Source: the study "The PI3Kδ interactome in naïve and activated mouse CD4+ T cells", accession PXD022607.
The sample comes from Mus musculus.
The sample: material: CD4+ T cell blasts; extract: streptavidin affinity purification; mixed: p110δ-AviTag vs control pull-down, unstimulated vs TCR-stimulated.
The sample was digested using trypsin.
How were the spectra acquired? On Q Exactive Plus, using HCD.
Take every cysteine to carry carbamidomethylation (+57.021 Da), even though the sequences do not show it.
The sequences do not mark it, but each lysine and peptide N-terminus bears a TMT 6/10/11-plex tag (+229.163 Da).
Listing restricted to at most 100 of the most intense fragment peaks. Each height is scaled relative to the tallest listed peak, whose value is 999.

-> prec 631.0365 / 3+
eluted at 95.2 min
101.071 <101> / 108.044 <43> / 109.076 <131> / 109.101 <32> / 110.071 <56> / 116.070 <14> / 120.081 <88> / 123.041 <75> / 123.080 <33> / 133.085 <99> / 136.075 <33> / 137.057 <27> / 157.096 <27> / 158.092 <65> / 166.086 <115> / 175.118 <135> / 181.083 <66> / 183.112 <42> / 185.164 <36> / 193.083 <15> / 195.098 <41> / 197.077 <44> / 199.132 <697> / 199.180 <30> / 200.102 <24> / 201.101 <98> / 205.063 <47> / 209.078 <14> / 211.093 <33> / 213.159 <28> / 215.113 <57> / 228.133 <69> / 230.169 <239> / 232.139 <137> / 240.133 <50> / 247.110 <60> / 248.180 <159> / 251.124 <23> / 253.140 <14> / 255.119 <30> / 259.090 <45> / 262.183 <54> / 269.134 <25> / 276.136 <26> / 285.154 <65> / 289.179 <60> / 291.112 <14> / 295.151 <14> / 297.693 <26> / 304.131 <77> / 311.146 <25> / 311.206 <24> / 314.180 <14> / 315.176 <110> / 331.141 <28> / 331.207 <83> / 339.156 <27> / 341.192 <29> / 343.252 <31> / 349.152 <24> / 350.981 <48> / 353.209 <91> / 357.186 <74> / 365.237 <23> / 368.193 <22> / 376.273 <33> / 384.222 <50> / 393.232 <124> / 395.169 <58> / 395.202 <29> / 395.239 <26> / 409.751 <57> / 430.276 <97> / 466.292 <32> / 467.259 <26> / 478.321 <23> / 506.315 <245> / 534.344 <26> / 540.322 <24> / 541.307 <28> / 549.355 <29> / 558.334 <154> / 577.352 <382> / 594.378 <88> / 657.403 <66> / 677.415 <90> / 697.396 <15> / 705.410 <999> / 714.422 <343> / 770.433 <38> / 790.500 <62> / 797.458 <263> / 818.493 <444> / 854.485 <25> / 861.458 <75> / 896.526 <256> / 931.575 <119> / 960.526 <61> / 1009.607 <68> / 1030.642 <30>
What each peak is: 175.118 -> y1 +R, 232.139 -> y2 +G, 331.207 -> y3 +V, 430.276 -> y4 +V, 558.334 -> y5 +Q, 657.403 -> y6 +V, 714.422 -> y7 +G, 861.458 -> y8 +M[+15.9949], 960.526 -> y9 +V, 393.232 -> b1 +Y, 506.315 -> b2 +L, 577.352 -> b3 +A, 705.410 -> b4 +Q, 818.493 -> b5 +I, 931.575 -> b6 +I, 1030.642 -> b7 +V, 158.092 -> y1-NH3, 215.113 -> y2-NH3, 314.180 -> y3-NH3, 541.307 -> y5-NH3, 697.396 -> y7-NH3, 797.458 -> y8-CH4SO, 896.526 -> y9-CH4SO, 1009.607 -> y10-CH4SO, 365.237 -> a1, 478.321 -> a2, 549.355 -> a3, 677.415 -> a4, 790.500 -> a5, 157.096 -> GV internal, 185.164 -> IV-CO internal, 200.102 -> AQ internal, 205.063 -> M[+15.9949]G internal, 213.159 -> IV internal, 228.133 -> VQ internal, 247.110 -> VM[+15.9949] internal, 285.154 -> GVQ internal, 304.131 -> VM[+15.9949]G internal, 384.222 -> GVQV internal, 101.071 -> imm. Q, 136.075 -> imm. Y, 230.169 -> cleaved tag
Proposed peptide: YLAQIIVM[+15.9949]GVQVVGR - 99%
Modifications: oxidation on M8; Elemental formula: C83[13C]4H148N21[15N]O22S; Calculated monoisotopic mass: 1890.0964 Da; Cleavages seen: 14 of 14; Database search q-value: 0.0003; Protein: Mitochondrial import inner membrane translocase subunit TIM16 (Pam16, Q9CQV1); Position in protein: 4-18; Species: Mus musculus; Observed mass: 1890.088 Da; Residues the ladder does not order: none